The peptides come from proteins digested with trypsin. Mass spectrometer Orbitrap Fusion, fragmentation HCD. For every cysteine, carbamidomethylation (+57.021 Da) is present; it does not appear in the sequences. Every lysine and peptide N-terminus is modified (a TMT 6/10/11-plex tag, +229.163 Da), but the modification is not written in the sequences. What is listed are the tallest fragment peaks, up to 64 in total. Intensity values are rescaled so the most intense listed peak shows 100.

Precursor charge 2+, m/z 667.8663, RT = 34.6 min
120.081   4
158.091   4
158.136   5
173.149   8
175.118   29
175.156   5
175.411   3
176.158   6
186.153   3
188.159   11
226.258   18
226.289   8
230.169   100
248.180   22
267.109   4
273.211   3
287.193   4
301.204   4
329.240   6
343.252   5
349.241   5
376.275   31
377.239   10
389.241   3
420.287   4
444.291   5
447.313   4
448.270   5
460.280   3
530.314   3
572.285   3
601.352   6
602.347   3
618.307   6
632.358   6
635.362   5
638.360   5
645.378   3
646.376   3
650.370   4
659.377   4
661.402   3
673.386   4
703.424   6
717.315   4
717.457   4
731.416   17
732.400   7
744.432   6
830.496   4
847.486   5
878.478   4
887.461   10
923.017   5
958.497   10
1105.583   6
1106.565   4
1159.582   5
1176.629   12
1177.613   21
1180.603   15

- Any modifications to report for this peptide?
  None.

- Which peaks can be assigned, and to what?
  175.12 [y1 +R], 887.46 [y8], 958.50 [y9 +A], 377.24 [b1 +F], 448.27 [b2 +A], 632.36 [b4 +PS], 731.42 [b5 +V], 830.50 [b6 +V], 158.09 [y1-NH3], 349.24 [a1], 420.29 [a2], 120.08 [imm F], 230.17 [intact tag]

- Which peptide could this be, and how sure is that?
  FAPSVVQSDR, probability 0.99

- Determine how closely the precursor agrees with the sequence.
  The m/z calculates to 667.8669, so the error is -0.9 ppm.

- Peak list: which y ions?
  y1, y8 and y9.

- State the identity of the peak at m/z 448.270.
  The ion b2 accounts for m/z 448.270: the first 2 residues (FA), charge 1+.

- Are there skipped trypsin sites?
  None present.